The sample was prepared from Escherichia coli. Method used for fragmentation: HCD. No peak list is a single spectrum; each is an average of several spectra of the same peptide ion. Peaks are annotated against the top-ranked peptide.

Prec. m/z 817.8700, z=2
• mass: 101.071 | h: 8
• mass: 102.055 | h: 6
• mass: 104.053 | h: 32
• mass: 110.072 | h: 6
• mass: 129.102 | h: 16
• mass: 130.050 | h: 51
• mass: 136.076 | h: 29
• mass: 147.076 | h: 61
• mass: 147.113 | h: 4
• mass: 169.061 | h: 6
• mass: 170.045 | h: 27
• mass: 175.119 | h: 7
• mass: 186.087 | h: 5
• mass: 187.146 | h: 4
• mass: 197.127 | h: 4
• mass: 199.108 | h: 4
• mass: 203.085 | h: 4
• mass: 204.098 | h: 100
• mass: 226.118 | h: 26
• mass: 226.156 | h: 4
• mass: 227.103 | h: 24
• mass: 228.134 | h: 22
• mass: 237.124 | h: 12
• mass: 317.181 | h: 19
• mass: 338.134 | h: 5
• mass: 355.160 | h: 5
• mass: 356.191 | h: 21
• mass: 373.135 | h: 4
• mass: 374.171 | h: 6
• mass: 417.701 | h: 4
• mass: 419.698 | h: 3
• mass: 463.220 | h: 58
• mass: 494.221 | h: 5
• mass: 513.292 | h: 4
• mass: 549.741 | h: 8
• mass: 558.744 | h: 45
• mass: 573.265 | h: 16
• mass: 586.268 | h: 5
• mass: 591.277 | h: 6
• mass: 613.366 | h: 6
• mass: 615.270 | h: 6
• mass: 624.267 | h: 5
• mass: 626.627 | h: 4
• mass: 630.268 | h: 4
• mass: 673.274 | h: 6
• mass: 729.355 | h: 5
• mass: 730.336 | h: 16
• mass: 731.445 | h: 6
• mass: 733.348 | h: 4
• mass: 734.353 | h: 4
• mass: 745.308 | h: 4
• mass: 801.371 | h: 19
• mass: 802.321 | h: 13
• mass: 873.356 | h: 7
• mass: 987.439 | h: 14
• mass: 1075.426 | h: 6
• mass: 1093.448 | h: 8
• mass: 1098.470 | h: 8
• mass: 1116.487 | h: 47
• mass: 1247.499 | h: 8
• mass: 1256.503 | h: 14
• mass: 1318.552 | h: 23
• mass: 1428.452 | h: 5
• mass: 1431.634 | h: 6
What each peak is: 101.071 [immonium Q], 102.055 [immonium E], 104.053 [immonium M], 130.050 [y1-NH3], 147.076 [y1], 186.087 [y2-H2O], 203.085 [int(MA)], 204.098 [y2], 226.118 [b3-H2O], 228.134 [int(VAG)], 317.181 [y3], 373.135 [int(DAGE)], 494.221 [b11++], 549.741 [b12-H2O++], 558.744 [b12++], 624.267 [b13++], 730.336 [b8], 801.371 [b9], 987.439 [b11], 1098.470 [b12-H2O], 1116.487 [b12], 1318.552 [b14], 1431.634 [b15]
First choice: GSVAGDKDAGEEMALGQ (high, 99%)
Modified residues: none
Molecular formula: C65H107N19O28S
Theoretical neutral mass: 1633.7254 Da
Matched intensity: 58%
Backbone bonds with an ion: 8 of 16
Protein match: Lactaldehyde reductase (fucO, P0A9S1)
Residues: 230-246
Order not fixed by the main ion series: G1-D8, G10-E11